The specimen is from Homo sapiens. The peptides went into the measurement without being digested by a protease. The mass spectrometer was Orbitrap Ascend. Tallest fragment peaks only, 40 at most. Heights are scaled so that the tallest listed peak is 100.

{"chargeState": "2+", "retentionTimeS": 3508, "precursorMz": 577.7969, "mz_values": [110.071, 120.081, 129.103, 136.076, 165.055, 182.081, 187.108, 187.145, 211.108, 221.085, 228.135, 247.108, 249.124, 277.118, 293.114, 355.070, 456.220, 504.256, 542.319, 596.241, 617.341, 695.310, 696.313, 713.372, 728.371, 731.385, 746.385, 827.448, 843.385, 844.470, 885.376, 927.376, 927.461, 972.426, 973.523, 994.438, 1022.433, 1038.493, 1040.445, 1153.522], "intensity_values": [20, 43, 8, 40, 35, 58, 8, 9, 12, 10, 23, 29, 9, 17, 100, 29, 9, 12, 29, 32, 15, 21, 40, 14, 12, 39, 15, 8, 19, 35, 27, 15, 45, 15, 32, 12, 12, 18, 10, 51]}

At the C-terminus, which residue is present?
The residue is tyrosine (Y).

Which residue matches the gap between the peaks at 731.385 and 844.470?
Gap: 113.085 | Match: leucine or isoleucine (L/I) | Residue mass: 113.084

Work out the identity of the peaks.
120.081	imm F
136.076	imm Y
182.081	y1
211.108	b2-17
228.135	b2
293.114	y2-18
456.220	b4
504.256	internal NNKF
713.372	b6-18
731.385	b6
827.448	b7-17
844.470	b7
927.461	y7
1038.493	y8-17

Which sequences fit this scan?
1. VQNNKFIEY [99%]

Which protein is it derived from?
MAGUK p55 subfamily member 7 (MPP7, Q5T2T1), residues 429 to 437.

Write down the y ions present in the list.
y1 and y7.

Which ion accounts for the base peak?
The peak at m/z 293.114 is y2-18: the last 2 residues (EY), charge 1+ after loss of water.